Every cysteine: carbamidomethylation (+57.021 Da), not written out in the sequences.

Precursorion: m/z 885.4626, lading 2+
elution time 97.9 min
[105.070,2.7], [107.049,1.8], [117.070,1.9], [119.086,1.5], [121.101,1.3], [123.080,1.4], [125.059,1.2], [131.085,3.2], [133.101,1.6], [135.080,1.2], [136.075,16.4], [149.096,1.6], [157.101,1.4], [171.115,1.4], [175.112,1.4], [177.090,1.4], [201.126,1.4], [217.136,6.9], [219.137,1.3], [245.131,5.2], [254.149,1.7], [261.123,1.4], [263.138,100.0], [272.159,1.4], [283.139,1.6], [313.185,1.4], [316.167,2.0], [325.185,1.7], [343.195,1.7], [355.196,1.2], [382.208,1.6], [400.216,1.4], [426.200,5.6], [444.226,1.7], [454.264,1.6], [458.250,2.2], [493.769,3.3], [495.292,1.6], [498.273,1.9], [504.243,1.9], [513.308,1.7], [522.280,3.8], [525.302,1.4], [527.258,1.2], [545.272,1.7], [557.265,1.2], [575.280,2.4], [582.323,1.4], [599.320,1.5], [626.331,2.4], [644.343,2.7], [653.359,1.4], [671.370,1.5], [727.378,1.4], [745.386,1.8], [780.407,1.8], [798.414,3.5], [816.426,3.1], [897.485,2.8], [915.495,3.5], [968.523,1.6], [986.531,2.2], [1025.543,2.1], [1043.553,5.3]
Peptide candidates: {"MIAQTVTAVAGLTSYPF": 0.99}
Modifications: none | Monoisotopic mass: 1768.9070 Da | Precursor mass error: +2.1 ppm | Explained intensity: 73% | Bonds covered: 12 of 16 | From protein: ADP/ATP translocase 2 (SLC25A5, P05141) | Residues: 215-231 | Observed mass: 1768.911 Da | Order not fixed by the main ion series: M1-I2, L12-S14, P16-F17
Fragment matches:
imm. Y	136.075
a2	217.136
b2	245.131
internal-VTA-18	254.149
internal-YP	261.123
y2	263.138
internal-VTA	272.159
internal-IAQ	313.185
b3	316.167
internal-TAVA	343.195
internal-AQTV	400.216
y3	426.200
b4	444.226
b5-18	527.258
b5	545.272
b6-18	626.331
b6	644.343
b7	745.386
b8-18	798.414
b8	816.426
b9-18	897.485
b9	915.495
b10-18	968.523
b10	986.531
b11	1043.553

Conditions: Species of origin: Homo sapiens. Sample conditions: material: prefrontal cortex, sarkosyl-insoluble filament extract; clinical group: FTLD-TDP type C; extract: sarkosyl-insoluble, chymotrypsin digest; fraction: 5. The sample was digested using chymotrypsin. Spectra from Q Exactive Plus, fragmentation method HCD.